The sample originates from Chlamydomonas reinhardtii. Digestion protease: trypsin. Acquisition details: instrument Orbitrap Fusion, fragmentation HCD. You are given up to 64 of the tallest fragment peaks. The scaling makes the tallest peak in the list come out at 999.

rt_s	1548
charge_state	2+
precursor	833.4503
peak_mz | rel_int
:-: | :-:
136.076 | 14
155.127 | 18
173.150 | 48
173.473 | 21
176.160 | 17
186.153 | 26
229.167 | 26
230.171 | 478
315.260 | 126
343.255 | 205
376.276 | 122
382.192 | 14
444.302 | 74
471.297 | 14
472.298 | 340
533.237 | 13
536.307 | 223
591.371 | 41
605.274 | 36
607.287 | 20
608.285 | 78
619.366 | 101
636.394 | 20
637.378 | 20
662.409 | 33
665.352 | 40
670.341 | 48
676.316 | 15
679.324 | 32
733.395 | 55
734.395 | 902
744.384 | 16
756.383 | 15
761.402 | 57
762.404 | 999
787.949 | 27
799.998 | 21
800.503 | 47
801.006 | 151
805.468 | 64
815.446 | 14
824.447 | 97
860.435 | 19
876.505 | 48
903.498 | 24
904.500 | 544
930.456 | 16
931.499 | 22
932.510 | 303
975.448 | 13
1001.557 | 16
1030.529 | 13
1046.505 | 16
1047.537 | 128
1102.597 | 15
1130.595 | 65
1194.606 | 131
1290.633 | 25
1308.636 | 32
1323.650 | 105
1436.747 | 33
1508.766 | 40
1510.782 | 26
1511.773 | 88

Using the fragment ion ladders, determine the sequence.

Precursor neutral mass is 1664.886 Da (m/z 833.4503, charge state 2+).

y-ion ladder, read starting at the C-terminus, from H2O plus a proton (19.018):
y1 376.276: +357.258 = K(+229.16)
y2 536.307: +160.031 = C(+57.02)
y3 665.352: +129.045 = E
y4 762.404: +97.052 = P
y6 932.510: +170.106 = a gap, perhaps A + V, or G + L/I
y7 1047.537: +115.027 = D
y8 1194.606: +147.069 = F
y9 1323.650: +129.044 = E
MH+ - last y ion: 342.24 = L/I with the terminal +229.16

b ions read from the N-terminal end; the starting point is a proton (1.007):
b1 343.255: +342.248 = L/I with the terminal +229.16
b2 472.298: +129.043 = E
b3 619.366: +147.068 = F
b4 734.395: +115.029 = D
b6 904.500: +170.105 = a gap, perhaps A + V, or G + L/I
b7 1001.557: +97.057 = P
b8 1130.595: +129.038 = E
b9 1290.633: +160.038 = C(+57.02)
From the last b ion to the whole peptide (MH+, less water): 357.25 = K(+229.16)

These singly charged ions give only part of the sequence: [TMT6plex]-LEFD[170.105]PEC[Carbamidomethyl]K[TMT6plex]. Read L as L or I.

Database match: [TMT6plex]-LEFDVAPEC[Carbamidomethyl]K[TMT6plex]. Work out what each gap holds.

170.105 Da is VA, whose residues add up to 170.106.
Whole peptide: calculated 1664.885 Da, measured 1664.886.

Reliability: firm
Marked peaks: 230.171 -> whole tag, 315.260 -> a_1, 343.255 -> b_1, 376.276 -> y_1, 444.302 -> a_2, 472.298 -> b_2, 536.307 -> y_2, 591.371 -> a_3, 619.366 -> b_3, 665.352 -> y_3, 734.395 -> b_4, 762.404 -> y_4, 815.446 -> b_5-H2O, 824.447 -> prec-H2O²⁺, 876.505 -> a_6, 904.500 -> b_6, 932.510 -> y_6, 1001.557 -> b_7, 1047.537 -> y_7, 1102.597 -> a_8, 1130.595 -> b_8, 1194.606 -> y_8, 1290.633 -> b_9, 1323.650 -> y_9